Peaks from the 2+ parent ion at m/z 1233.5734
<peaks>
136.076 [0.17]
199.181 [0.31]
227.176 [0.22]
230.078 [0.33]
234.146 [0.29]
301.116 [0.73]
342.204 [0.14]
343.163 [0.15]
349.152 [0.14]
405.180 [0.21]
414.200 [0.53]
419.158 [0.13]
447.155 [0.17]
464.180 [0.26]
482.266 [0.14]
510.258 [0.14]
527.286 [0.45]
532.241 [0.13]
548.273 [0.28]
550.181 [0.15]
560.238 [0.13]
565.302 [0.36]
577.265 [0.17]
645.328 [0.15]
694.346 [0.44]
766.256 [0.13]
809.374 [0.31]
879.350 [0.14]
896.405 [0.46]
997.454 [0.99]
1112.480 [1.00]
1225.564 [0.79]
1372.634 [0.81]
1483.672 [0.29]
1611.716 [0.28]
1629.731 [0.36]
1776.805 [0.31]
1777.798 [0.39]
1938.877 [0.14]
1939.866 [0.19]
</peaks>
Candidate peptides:
* IIDNAYFEQFLDTSDEW(+31.99)ISK	very likely
Mods: dioxidation on W17 | Chemical formula: C112H160N24O39 | Calculated monoisotopic mass: 2465.1275 Da | Backbone bonds with an ion: 14 of 19 | Observed mass: 2465.132 Da
Matched peaks:
<peaks>
136.076 [0.17] <Imm-Y>
199.181 [0.31] <a2>
227.176 [0.22] <b2>
230.078 [0.33] <internal DN>
234.146 [0.29] <y2>
301.116 [0.73] <internal DNA>
342.204 [0.14] <b3>
343.163 [0.15] <internal IDN>
349.152 [0.14] <internal NAY>
405.180 [0.21] <internal FEQ>
414.200 [0.53] <internal IDNA>
419.158 [0.13] <?>
447.155 [0.17] <?>
464.180 [0.26] <internal DNAY>
482.266 [0.14] <?>
510.258 [0.14] <b5-17>
527.286 [0.45] <b5>
532.241 [0.13] <?>
548.273 [0.28] <y4-17>
550.181 [0.15] <internal SDEW(+31.99)>
560.238 [0.13] <?>
565.302 [0.36] <y4>
577.265 [0.17] <?>
645.328 [0.15] <?>
694.346 [0.44] <y5>
766.256 [0.13] <?>
809.374 [0.31] <y6>
879.350 [0.14] <?>
896.405 [0.46] <y7>
997.454 [0.99] <y8>
1112.480 [1.00] <y9>
1225.564 [0.79] <y10>
1372.634 [0.81] <y11>
1483.672 [0.29] <y12-17>
1611.716 [0.28] <y13-18>
1629.731 [0.36] <y13>
1776.805 [0.31] <y14>
1777.798 [0.39] <y14 13C>
1938.877 [0.14] <?>
1939.866 [0.19] <y15>
</peaks>

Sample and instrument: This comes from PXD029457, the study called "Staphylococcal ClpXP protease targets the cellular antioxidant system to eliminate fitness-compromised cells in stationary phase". Organism of origin: Staphylococcus aureus. The proteins underwent trypsin digestion. Measurements were performed with Orbitrap Fusion Lumos as the instrument.